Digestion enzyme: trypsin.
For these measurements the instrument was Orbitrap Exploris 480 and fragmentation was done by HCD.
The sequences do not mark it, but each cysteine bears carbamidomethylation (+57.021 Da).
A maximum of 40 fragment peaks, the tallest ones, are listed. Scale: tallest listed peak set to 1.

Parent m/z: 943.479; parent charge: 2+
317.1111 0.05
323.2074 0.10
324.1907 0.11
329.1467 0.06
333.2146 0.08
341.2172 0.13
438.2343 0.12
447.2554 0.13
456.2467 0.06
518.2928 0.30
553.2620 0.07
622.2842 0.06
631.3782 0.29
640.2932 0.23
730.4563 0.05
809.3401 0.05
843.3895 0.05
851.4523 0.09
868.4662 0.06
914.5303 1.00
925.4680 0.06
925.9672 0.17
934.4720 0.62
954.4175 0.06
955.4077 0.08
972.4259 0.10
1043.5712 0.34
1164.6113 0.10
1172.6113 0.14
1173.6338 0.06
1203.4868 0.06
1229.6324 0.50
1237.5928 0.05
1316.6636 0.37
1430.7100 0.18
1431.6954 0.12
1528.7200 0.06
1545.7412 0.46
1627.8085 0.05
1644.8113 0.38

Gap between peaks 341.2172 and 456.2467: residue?
The distance between the peaks is 115.0295, which fits the residue mass of aspartate (D), 115.0269.

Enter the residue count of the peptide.
18 amino acid residues.

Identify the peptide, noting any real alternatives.
QIVDNSGEEPSVIANSVK [confident, 99%]

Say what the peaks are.
317.1111 = internal DNS | 323.2074 = b3-H2O | 324.1907 = b3-NH3 | 329.1467 = internal VDN | 333.2146 = y3 | 341.2172 = b3 | 438.2343 = b4-H2O | 447.2554 = y4 | 456.2467 = b4 | 518.2928 = y5 | 553.2620 = b5-NH3 | 631.3782 = y6 | 640.2932 = b6-NH3 | 730.4563 = y7 | 843.3895 = b8 | 914.5303 = y9 | 934.4720 = p-H2O^2 | 954.4175 = b9-H2O | 955.4077 = b9-NH3 | 972.4259 = b9 | 1043.5712 = y10 | 1172.6113 = y11 | 1229.6324 = y12 | 1316.6636 = y13 | 1430.7100 = y14 | 1528.7200 = y15-NH3 | 1545.7412 = y15 | 1644.8113 = y16